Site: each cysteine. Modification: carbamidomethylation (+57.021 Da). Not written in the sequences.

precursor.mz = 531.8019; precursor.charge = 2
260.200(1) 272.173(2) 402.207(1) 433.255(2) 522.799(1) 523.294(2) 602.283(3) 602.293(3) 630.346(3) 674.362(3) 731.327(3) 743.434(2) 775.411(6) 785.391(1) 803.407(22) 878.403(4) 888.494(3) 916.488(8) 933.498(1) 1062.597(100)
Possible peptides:
- YRLPGSELK, 0.99
Elemental formula: C48H79N13O14 | Calculated mass: 1061.5869 Da | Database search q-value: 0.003 | Residues whose order the peaks leave open: Y1-R2, P4-S6
Assigned peaks: y2 = 260.200 | b7++ = 402.207 | b3 = 433.255 | prec-H2O++ = 522.799 | prec-NH3++ = 523.294 | y6 = 630.346 | b6 = 674.362 | y7 = 743.434 | a7 = 775.411 | b7-H2O = 785.391 | b7 = 803.407 | a8 = 888.494 | b8 = 916.488 | prec = 1062.597

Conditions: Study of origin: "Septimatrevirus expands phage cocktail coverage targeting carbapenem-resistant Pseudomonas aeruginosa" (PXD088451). Septimatrevirus and Pbunavirus phages were isolated and characterized for host range against carbapenem-resistant Pseudomonas aeruginosa, cytotoxicity and cocktail stability. Proteomics was used to characterize a purified phage preparation (virion proteins); a single run is deposited. Protease for the digest: trypsin. Measured on timsTOF HT.